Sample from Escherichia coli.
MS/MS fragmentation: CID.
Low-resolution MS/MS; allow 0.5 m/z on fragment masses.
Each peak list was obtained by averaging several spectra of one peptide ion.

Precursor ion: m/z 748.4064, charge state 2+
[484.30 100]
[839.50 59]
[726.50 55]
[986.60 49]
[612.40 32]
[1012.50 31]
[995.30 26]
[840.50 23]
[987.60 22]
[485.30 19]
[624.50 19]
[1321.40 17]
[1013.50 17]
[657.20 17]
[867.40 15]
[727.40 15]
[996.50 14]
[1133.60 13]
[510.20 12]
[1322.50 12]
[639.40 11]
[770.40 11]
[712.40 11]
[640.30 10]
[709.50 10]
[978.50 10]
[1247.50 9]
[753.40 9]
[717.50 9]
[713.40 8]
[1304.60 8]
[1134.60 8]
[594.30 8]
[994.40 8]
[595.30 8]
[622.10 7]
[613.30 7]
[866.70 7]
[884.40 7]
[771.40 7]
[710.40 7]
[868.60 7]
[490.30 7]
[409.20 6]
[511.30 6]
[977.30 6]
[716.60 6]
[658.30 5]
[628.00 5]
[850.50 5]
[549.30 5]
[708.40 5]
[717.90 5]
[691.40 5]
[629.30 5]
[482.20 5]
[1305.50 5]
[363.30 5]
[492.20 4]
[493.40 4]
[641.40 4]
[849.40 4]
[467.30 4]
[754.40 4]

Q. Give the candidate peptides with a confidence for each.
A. TFNFFINQPLVR
Estimated probability: 99%
Also possible: none found

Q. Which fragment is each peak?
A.
  484.30 y4
  839.50 y7
  726.50 y6
  986.60 y8
  612.40 y5
  1012.50 b8
  840.50 y7 isotope
  987.60 y8 isotope
  485.30 y4 isotope
  624.50 y10(2+)
  1013.50 b8 isotope
  657.20 b5
  867.40 b7-NH3
  727.40 y6 isotope
  1133.60 y9
  510.20 b4
  639.40 b5-H2O
  770.40 b6
  753.40 b6-NH3
  1304.60 b11-NH3
  1134.60 y9 isotope
  594.30 y5-H2O
  994.40 b8-H2O
  613.30 y5 isotope
  884.40 b7
  771.40 b6 isotope
  868.60 b7-NH3 isotope
  658.30 b5 isotope
  708.40 y6-H2O
  629.30 a5
  482.20 a4
  1305.50 b11-NH3 isotope
  363.30 b3
  492.20 b4-H2O
  467.30 y4-NH3
  754.40 b6-NH3 isotope

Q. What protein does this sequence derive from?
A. D-2-hydroxyglutarate dehydrogenase (ydiJ, P77748), residues 729 to 740.

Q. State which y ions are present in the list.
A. y4, y5, y6, y7, y8, y9 and y10.

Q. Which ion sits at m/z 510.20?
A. m/z 510.20 = b4; the first 4 residues (TFNF), charge 1+.